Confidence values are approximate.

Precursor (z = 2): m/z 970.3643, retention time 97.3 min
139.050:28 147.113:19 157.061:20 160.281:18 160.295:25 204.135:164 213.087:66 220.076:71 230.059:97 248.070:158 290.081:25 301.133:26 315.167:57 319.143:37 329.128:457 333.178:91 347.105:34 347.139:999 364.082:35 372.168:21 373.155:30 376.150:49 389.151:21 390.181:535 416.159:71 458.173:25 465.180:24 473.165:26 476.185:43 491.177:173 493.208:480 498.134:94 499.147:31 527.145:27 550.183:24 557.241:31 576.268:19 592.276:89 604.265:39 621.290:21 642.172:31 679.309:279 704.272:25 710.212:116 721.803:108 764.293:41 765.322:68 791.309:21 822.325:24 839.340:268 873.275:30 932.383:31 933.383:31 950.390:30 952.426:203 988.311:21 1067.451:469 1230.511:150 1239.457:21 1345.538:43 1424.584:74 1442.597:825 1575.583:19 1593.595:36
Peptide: C[Carbamidomethyl]SVC[Trioxidation]PDYDLC[Carbamidomethyl]SVC[Carbamidomethyl]EGK (strong)
Molecular formula: C75H118N20O32S4
Precursor error: +1.9 ppm
Bond coverage: 14 of 15
Source protein: Sequestosome-1 (SQSTM1, Q13501)
Protein's organism: Homo sapiens
Ion assignments:
139.050 28 none
147.113 19 y1
157.061 20 none
160.281 18 none
160.295 25 none
204.135 164 y2
213.087 66 int PD
220.076 71 a2
230.059 97 b2-H2O
248.070 158 b2
290.081 25 int C[Carbamidomethyl]E
301.133 26 none
315.167 57 y3-H2O
319.143 37 a3
329.128 457 b3-H2O
333.178 91 y3
347.105 34 int C[Carbamidomethyl]EG
347.139 999 b3
364.082 35 int C[Trioxidation]PD
372.168 21 none
373.155 30 none
376.150 49 int PDY
389.151 21 int DLC[Carbamidomethyl]
390.181 535 none
416.159 71 none
458.173 25 none
465.180 24 none
473.165 26 none
476.185 43 y4-NH3
491.177 173 int PDYD
493.208 480 y4
498.134 94 b4
499.147 31 none
527.145 27 int C[Trioxidation]PDY
550.183 24 none
557.241 31 none
576.268 19 none
592.276 89 y5
604.265 39 int PDYDL
621.290 21 none
642.172 31 none
679.309 279 y6
704.272 25 none
710.212 116 b6
721.803 108 y12++
764.293 41 int PDYDLC[Carbamidomethyl]
765.322 68 none
791.309 21 none
822.325 24 none
839.340 268 y7
873.275 30 b7
932.383 31 none
933.383 31 none
950.390 30 none
952.426 203 y8
988.311 21 b8
1067.451 469 y9
1230.511 150 y10
1239.457 21 none
1345.538 43 y11
1424.584 74 y12-H2O
1442.597 825 y12
1575.583 19 y13-H2O
1593.595 36 y13

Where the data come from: Taxonomy: Homo sapiens. Sample details: material: cell line lysate, R-catcher-enriched proteins; treatment: R-catcher pull-down (N-terminal arginylation binder); extract: whole-protein tryptic digest, high-pH RPLC fractionated; fraction: high-pH fraction 11. Proteolytic enzyme: trypsin. Instrument: Q Exactive, HCD.